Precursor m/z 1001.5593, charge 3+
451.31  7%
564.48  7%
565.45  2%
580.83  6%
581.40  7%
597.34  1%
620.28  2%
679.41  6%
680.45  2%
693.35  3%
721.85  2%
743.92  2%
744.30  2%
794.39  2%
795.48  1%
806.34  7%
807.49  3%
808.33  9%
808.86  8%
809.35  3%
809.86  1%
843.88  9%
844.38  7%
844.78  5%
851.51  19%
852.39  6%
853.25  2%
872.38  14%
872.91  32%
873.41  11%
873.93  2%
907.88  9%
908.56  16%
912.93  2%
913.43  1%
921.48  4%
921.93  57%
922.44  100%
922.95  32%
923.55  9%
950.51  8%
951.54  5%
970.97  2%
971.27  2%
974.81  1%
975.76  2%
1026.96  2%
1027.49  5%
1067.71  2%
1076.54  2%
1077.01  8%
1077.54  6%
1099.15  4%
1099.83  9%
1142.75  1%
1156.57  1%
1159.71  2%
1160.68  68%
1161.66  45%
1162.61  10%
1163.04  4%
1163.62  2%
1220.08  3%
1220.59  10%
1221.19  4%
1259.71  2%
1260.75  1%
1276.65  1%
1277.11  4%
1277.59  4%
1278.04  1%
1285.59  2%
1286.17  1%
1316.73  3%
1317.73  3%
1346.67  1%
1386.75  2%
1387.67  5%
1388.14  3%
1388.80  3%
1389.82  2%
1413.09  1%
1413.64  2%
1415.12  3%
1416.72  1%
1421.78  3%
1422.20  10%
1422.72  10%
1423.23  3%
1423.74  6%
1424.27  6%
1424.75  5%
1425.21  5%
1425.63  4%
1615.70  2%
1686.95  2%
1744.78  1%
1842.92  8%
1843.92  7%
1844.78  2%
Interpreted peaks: 451.31 y1, 564.48 y2, 565.45 y2 isotope, 580.83 y8^2, 620.28 b2, 679.41 y3, 680.45 y3 isotope, 693.35 b6^2, 794.39 y4, 795.48 y4 isotope, 806.34 b4, 807.49 b4 isotope, 808.33 b8^2, 843.88 b9^2, 851.51 y5, 852.39 y5 isotope, 872.91 b10^2, 922.44 b11^2, 950.51 y6, 951.54 y6 isotope, 1026.96 b13^2, 1099.15 y15^2, 1160.68 y8, 1161.66 y8 isotope, 1220.08 b17^2, 1259.71 y9, 1260.75 y9 isotope, 1316.73 y10, 1387.67 y11, 1686.95 b9, 1842.92 b11, 1843.92 b11 isotope
Peptide call: [+304.2071]-EWADK[+304.2071]FTEAGVPIVGDDIK[+304.2071]
Conf.: near certain, 99%
Other contenders: nothing close
Mass error: -0.7 ppm | Bonds covered: 13 of 18 | Observed mass: 3001.656 Da | Order not shown by the fragments: E1-W2, A3-D4, K5-F6, T7-E8, P12-I13

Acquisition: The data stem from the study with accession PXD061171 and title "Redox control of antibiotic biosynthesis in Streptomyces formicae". The sample comes from Streptomyces formicae. Proteins were digested with trypsin. Spectra were acquired by CID fragmentation; the instrument was Orbitrap Eclipse. Fragment masses are of low resolution, good to about 0.5 m/z.